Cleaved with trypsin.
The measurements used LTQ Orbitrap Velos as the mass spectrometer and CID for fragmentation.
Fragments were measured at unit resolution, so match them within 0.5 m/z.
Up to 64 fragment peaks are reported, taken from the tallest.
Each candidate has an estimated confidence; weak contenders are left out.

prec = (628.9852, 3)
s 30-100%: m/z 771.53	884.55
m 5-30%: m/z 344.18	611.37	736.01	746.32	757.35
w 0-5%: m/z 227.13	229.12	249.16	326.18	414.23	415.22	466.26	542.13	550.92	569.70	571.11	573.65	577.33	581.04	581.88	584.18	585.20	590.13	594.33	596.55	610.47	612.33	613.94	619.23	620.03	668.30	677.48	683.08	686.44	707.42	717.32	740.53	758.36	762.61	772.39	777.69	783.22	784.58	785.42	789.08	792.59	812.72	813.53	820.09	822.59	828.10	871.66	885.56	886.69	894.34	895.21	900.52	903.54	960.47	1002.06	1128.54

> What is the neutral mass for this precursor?
The m/z less the proton mass (1.00728), all multiplied by 3, is 1883.934 Da.

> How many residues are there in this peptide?
Number of residues: 17.

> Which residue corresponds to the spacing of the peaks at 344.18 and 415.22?
The gap amounts to 71.04; the matching residue is alanine (A) at residue mass 71.04.

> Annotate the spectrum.
227.13 b(2)-NH3; 344.18 y(3); 415.22 y(4); 611.37 y(6)-H2O; 612.33 y(6)-H2O isotope; 736.01 b(13)(2+); 757.35 y(7); 758.36 y(7) isotope; 771.53 b(14)(2+); 785.42 b(7); 820.09 b(15)(2+); 884.55 b(16)(2+); 1128.54 b(10)

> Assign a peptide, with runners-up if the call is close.
KDVDDLVDDIKDVAPEV (confidence 98%)